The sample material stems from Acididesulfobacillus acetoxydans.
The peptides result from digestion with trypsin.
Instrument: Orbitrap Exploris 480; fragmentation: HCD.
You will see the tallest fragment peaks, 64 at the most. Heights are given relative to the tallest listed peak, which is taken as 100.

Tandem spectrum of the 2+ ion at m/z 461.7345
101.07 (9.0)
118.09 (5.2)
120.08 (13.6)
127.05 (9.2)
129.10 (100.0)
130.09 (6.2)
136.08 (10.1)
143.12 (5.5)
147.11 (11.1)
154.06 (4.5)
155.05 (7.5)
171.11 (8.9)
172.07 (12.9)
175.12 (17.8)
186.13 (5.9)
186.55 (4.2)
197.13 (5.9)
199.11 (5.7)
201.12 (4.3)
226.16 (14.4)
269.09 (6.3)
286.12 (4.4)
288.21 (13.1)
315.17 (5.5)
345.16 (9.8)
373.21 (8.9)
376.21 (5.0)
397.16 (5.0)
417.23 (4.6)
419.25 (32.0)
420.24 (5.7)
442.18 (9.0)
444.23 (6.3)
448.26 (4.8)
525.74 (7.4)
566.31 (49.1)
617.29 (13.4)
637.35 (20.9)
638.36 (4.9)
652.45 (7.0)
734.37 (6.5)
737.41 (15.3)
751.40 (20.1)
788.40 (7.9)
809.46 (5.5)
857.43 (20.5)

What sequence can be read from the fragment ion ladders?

The precursor's neutral mass is 921.454 Da, given m/z 461.7345 and charge 2+.

y ions: C-terminus first, starting mass water plus a proton (19.018):
y1 175.12: +156.10 = R
y2 288.21: +113.09 = L/I
y3 419.25: +131.04 = M
y4 566.31: +147.06 = F
y5 637.35: +71.04 = A
y6 751.40: +114.05 = N
Last y ion to whole peptide (MH+): 171.06 = possibly G + N

Beginning at a proton (1.007), read the b ions from the N-terminus:
b2 172.07: +171.06 = possibly G + N
b3 286.12: +114.05 = N

These singly charged ions give only part of the sequence: <171.06>NAFMLR. Mass does not tell L from I, so L stands for either.

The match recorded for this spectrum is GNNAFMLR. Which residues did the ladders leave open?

The gap of 171.06 is GN, calculated 171.064.
Total: 921.449 Da calculated, 921.454 Da from the precursor.

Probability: 99%
Ion assignments: y4 at 566.31 | y3 at 419.25 | y5 at 637.35 | y6 at 751.40 | y1 at 175.12 | imm F at 120.08 | y2 at 288.21 | b2 at 172.07 | b2-NH3 at 155.05 | y6-NH3 at 734.37 | b3-NH3 at 269.09 | y6^2 at 376.21 | b2-H2O at 154.06 | b3 at 286.12